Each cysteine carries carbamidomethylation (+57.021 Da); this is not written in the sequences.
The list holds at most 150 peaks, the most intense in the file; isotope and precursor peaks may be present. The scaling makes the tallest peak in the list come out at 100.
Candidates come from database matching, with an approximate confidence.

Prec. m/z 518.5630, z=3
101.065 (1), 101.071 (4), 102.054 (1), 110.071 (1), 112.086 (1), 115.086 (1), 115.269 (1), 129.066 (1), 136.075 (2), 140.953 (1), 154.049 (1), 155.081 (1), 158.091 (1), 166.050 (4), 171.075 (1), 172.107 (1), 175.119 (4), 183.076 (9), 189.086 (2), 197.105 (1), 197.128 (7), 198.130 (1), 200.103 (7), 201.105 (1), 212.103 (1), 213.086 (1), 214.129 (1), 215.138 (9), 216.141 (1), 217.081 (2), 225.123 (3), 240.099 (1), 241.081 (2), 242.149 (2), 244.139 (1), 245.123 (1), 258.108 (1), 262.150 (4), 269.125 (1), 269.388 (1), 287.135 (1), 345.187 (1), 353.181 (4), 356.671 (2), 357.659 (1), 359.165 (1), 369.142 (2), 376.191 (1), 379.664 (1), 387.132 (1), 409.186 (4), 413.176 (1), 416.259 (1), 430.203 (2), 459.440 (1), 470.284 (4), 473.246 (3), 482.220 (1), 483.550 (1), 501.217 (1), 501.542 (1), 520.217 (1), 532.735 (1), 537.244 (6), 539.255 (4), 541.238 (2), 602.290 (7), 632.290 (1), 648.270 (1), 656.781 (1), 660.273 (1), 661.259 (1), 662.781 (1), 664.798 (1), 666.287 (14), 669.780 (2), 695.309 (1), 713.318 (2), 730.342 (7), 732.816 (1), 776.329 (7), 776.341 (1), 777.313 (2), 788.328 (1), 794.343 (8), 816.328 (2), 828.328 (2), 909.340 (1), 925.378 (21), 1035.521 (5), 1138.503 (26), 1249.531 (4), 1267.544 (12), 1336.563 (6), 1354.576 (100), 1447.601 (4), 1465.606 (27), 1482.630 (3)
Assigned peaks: 175.119 (y1 +R), 262.150 (y2 +S), 376.191 (y3 +N), 539.255 (y4 +Y), 828.328 (y6 +CE), 925.378 (y7 +P), 541.238 (y8 2+ +R), 1138.503 (y9 +G), 1267.544 (y10 +E), 1354.576 (y11 +S), 1482.630 (y12 +Q), 200.103 (b2 +AQ), 287.135 (b3 +S), 158.091 (y1-NH3), 244.139 (y2-H2O), 245.123 (y2-NH3), 359.165 (y3-NH3), 532.735 (y8-NH3 2+), 1249.531 (y10-H2O), 1336.563 (y11-H2O), 1465.606 (y12-NH3), 732.816 (y12-H2O 2+), 183.076 (b2-NH3), 269.125 (b3-H2O), 172.107 (a2), 189.086 (int. SE-CO), 214.129 (int. GR), 217.081 (int. SE), 387.132 (int. PCE), 430.203 (int. SEGR), 101.071 (imm. Q), 102.054 (imm. E), 112.086 (imm. R-NH3), 136.075 (imm. Y), 201.105 (b2 iso1)
Putative IDs: {"AQSEGRPCEYNSR": "99%"}
Modifications: only the fixed ones; Elemental formula: C61H96N22O24S; Calculated monoisotopic mass: 1552.6689 Da; Error: -1.1 ppm; Share of listed intensity explained: 65%; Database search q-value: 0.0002; Neutral mass: 1552.667 Da

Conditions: enzyme=trypsin. MS/MS acquired on Orbitrap Fusion Lumos.